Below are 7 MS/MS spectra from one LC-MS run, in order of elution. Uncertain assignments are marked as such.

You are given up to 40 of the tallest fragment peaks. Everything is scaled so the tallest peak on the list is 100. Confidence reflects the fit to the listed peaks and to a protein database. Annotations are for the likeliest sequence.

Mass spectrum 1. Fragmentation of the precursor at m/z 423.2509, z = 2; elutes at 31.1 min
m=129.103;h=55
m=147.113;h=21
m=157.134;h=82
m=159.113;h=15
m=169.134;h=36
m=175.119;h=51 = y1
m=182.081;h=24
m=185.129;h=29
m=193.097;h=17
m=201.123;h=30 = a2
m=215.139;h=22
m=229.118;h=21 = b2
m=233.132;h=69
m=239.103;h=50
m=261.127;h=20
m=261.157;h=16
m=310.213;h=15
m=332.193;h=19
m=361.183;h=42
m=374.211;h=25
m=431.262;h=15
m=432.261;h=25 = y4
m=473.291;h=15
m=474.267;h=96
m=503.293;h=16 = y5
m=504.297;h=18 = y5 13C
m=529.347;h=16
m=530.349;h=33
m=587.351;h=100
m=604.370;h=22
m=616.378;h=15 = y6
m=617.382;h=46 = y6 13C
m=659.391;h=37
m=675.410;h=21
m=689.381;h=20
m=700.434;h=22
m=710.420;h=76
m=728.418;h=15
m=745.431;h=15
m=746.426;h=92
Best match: VELAGSLR with an M+1 precursor, probability 85% / another sequence or form, probability 15%
PTMs: none | Share of listed intensity explained: 16%

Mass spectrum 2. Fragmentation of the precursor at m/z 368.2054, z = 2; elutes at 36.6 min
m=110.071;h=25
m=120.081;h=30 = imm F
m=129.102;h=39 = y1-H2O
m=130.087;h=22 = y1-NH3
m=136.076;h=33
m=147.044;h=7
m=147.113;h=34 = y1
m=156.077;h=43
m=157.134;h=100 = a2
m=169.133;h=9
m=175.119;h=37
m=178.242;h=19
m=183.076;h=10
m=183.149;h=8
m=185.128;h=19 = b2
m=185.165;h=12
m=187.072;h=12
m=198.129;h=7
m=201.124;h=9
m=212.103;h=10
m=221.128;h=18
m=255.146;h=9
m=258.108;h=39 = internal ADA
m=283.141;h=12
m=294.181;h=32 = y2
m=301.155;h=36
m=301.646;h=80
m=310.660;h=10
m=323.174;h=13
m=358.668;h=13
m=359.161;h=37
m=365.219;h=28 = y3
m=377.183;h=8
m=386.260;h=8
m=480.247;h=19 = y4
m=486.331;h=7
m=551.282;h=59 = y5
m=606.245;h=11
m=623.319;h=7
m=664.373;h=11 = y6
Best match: ALADAFK, probability 99%
PTMs: none | Precursor mass error: -0.1 ppm | Share of listed intensity explained: 46% | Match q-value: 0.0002

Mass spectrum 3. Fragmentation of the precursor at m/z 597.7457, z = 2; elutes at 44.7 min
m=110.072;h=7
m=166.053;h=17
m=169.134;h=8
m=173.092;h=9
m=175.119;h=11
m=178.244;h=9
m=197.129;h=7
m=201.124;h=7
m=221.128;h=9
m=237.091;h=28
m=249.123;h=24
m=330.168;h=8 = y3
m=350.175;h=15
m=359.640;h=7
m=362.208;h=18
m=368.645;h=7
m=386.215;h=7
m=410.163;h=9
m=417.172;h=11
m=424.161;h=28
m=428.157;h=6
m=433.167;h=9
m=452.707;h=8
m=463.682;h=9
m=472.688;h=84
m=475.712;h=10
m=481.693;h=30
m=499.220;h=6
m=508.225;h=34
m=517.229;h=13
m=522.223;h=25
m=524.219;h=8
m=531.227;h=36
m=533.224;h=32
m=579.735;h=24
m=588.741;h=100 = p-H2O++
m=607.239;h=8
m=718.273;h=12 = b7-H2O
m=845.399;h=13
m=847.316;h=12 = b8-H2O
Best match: EPLASAEEPVD, carrying a calcium ion in place of two protons (+37.947 Da) at an undetermined site, probability 40% / another sequence or form, probability 60%

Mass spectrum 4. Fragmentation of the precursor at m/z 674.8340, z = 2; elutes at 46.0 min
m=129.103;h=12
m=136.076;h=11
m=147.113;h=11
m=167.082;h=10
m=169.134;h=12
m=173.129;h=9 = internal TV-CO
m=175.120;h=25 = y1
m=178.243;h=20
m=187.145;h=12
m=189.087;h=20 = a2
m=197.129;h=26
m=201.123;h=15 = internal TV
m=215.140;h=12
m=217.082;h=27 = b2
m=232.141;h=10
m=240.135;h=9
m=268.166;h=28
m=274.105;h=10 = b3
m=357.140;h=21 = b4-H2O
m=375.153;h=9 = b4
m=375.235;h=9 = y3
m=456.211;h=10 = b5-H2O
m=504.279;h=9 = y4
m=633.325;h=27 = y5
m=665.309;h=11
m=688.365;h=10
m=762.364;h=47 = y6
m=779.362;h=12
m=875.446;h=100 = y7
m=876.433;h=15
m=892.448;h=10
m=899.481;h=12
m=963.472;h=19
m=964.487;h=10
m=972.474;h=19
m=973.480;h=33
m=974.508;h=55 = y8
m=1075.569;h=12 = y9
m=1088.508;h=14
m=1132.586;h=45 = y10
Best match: SEGTVLEEESLR, probability 99%
PTMs: none | Precursor mass error: +1.2 ppm | Share of listed intensity explained: 57% | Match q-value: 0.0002

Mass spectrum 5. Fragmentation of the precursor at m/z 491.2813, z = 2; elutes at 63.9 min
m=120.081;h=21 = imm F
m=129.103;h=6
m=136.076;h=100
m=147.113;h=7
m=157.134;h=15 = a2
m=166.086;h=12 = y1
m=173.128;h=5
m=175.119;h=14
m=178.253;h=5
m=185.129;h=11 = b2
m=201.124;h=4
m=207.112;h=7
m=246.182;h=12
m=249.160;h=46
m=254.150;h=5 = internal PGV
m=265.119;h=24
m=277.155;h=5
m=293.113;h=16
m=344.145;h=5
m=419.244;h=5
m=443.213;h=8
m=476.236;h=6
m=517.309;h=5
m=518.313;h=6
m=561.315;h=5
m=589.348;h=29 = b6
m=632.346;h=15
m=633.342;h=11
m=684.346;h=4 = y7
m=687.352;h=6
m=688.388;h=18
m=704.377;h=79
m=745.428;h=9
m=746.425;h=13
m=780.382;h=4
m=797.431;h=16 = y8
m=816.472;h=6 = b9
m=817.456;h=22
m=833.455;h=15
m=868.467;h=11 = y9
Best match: LALGHPGVAF, probability 99%
PTMs: none | Precursor mass error: +3.8 ppm | Share of listed intensity explained: 21% | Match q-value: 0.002

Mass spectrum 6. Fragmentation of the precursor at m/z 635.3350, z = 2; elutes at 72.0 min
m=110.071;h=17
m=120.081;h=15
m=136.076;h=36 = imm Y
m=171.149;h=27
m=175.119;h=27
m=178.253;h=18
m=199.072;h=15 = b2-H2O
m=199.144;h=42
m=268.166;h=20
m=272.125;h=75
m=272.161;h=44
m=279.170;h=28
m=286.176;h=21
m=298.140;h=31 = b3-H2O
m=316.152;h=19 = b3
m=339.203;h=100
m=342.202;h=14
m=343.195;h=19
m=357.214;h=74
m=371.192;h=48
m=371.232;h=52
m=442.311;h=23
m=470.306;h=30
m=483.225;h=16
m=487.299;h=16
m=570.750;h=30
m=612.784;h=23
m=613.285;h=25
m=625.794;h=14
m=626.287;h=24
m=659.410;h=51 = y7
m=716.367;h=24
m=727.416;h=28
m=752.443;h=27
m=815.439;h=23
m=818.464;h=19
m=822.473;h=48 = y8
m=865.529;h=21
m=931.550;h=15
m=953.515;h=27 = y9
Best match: ESVMYGLATGLK with an M+1 precursor, probability 75% / another sequence or form, probability 25%

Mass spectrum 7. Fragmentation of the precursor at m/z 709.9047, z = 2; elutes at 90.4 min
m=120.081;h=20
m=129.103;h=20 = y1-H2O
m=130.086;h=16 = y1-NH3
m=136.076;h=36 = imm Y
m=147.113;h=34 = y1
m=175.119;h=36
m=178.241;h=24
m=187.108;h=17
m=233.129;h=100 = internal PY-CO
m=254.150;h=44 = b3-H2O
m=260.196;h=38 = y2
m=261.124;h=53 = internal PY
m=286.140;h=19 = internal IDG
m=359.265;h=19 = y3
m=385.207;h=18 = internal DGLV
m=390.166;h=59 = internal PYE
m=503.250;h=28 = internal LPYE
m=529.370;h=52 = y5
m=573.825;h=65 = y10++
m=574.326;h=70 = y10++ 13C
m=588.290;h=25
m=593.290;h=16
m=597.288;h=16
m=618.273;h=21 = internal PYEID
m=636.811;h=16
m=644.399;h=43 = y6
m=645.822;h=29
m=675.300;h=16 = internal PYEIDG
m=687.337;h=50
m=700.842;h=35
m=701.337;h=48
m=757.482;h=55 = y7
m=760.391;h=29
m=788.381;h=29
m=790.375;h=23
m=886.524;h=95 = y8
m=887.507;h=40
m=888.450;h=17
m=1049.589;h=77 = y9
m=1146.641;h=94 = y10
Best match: ASLPYEIDGLVIK with an M+1 precursor, probability 99%
PTMs: none | Share of listed intensity explained: 70% | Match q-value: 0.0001

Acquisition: Taxon: Moorella thermoacetica ATCC 39073. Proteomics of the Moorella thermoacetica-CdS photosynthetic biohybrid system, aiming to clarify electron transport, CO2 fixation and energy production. Sample conditions: strain: ATCC 39073. The proteins underwent trypsin digestion. Spectra from Orbitrap Fusion Lumos, fragmentation method HCD.